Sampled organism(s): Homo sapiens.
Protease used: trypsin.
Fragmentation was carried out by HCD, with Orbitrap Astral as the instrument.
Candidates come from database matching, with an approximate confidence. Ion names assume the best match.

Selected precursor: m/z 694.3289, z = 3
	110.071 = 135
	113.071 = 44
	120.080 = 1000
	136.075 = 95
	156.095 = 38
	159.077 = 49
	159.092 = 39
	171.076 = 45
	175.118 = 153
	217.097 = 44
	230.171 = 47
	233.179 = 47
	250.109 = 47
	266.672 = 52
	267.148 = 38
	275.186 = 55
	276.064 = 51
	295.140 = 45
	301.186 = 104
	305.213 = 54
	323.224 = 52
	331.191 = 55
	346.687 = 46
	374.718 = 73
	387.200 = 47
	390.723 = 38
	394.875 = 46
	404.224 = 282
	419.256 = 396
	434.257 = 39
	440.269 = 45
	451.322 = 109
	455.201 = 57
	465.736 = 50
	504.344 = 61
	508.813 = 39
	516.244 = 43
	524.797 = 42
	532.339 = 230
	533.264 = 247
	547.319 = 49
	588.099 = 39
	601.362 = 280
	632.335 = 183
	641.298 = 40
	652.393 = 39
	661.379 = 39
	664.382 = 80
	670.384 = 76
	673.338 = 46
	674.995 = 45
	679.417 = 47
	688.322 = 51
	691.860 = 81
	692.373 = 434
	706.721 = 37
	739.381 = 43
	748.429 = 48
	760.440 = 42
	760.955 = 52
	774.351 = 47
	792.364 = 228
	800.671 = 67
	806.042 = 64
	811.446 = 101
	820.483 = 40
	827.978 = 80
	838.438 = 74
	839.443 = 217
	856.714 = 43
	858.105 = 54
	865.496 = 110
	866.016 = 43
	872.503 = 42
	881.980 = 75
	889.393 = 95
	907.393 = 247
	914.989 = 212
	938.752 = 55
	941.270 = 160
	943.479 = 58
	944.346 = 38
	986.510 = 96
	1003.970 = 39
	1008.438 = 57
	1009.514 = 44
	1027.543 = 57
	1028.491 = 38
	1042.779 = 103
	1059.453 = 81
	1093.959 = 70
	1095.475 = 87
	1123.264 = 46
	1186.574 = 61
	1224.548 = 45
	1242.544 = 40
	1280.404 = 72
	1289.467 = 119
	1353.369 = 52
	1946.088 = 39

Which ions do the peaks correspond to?
175.118 = y1+ +R; 404.224 = y4+ +GTA; 533.264 = y5+ +E; 632.335 = y6+ +V; 792.364 = y7+ +C(+57.02); 907.393 = y8+ +N(+0.98); 1008.438 = y9+ +T; 1095.475 = y10+ +S; 1242.544 = y11+ +F; 419.256 = b1+ +(+304.21)-N; 532.339 = b2+ +I; 692.373 = b3+ +C(+57.02); 839.443 = b4+ +F; 986.510 = b5+ +F; 387.200 = y4-NH3+; 516.244 = y5-NH3+; 774.351 = y7-H2O+; 889.393 = y8-H2O+; 504.344 = a2+; 664.382 = a3+; 811.446 = a4+; 688.322 = p-H2O+++; 159.077 = internal GT; 276.064 = internal N(+0.98)C(+57.02); 120.080 = Imm-F; 305.213 = cleaved tag

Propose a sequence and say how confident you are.
  (+304.21)-NIC(+57.02)FFSTN(+0.98)C(+57.02)VEGTAR (prob. 0.99)

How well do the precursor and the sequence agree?
Compared with the calculated m/z (694.3299), the error amounts to -1.4 ppm.

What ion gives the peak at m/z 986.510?
m/z 986.510, ion b5+, the first 5 residues (NICFF), charge 1+.

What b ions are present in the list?
b1, b2, b3, b4 and b5.

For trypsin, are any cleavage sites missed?
None.